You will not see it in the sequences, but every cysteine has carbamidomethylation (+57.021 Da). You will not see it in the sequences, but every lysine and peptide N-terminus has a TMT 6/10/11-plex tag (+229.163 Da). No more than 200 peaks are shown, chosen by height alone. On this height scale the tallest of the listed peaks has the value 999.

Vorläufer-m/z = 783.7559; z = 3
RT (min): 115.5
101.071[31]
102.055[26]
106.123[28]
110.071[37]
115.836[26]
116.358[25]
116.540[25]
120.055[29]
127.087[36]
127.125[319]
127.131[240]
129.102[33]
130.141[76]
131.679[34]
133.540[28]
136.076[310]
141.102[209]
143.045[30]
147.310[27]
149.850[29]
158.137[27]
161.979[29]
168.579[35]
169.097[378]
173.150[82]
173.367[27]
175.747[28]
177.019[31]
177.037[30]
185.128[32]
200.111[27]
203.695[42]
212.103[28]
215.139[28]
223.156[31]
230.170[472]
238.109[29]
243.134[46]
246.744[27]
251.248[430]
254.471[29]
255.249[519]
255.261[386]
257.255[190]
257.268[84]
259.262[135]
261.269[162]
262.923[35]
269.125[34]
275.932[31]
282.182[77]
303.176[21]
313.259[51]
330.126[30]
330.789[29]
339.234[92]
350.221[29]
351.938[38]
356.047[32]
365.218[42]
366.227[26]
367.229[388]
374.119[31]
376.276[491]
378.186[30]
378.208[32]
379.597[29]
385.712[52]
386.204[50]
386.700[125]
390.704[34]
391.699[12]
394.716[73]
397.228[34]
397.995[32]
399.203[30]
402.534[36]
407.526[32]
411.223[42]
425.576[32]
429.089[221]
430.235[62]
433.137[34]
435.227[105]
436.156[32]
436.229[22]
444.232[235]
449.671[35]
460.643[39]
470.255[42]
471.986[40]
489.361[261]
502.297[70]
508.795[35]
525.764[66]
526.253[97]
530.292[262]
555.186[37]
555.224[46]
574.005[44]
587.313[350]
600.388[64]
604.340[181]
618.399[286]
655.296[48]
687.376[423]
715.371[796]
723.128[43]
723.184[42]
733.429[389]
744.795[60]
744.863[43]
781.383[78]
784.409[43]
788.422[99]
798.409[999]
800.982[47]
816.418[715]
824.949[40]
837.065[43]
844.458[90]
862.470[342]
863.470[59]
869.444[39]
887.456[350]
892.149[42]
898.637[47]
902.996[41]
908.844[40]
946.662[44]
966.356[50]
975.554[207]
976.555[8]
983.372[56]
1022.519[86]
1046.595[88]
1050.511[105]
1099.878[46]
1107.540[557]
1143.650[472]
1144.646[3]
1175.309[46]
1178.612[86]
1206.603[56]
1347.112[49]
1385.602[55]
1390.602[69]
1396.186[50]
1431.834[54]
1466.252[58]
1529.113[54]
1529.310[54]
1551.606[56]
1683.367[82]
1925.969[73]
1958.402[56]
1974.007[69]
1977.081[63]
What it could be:
#1 HYGQTAYGVPALEDEIK: confident
Mods: only the fixed ones | Monoisotopic mass: 2348.2418 Da | Matched intensity: 64% | Cleavages seen: 16 of 16 | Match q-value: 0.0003 | Observed mass: 2348.246 Da
Labelled peaks:
101.071 Q immonium
102.055 E immonium
110.071 H immonium
127.125 reporter ion
127.131 reporter ion
130.141 reporter ion
136.076 Y immonium
141.102 internal-PA-CO
169.097 internal-PA
185.128 internal-AL
215.139 internal-LE-CO
230.170 whole tag
243.134 internal-LE
282.182 internal-PAL
339.234 a1
367.229 b1
374.119 internal-EDE
376.276 y1
411.223 internal-PALE
435.227 b6-H2O(2+)
444.232 b6(2+)
489.361 y2
502.297 a2
525.764 b7(2+)
526.253 internal-PALED
530.292 b2
587.313 b3
600.388 y3-H2O
618.399 y3
655.296 internal-PALEDE
687.376 a4
715.371 b4
733.429 y4
788.422 a5
798.409 b5-H2O
816.418 b5
844.458 y5-H2O
862.470 y5
863.470 y5 isotope
869.444 b6-H2O
887.456 b6
975.554 y6
976.555 y6 isotope
1022.519 a7
1046.595 y7
1050.511 b7
1107.540 b8
1143.650 y8
1144.646 y8 isotope
1178.612 a9
1206.603 b9

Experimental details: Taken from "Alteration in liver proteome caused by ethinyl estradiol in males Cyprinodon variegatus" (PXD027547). Organism of origin: Cyprinodon variegatus. Sample conditions: run type: fraction series; material: liver; sex: male; TMT mix: 5 ethinyl estradiol 100 ng/L pools and 5 solvent control (DMSO) pools; time: 7 days exposure. Digestion protease: trypsin. Instrument used: LTQ Orbitrap Elite.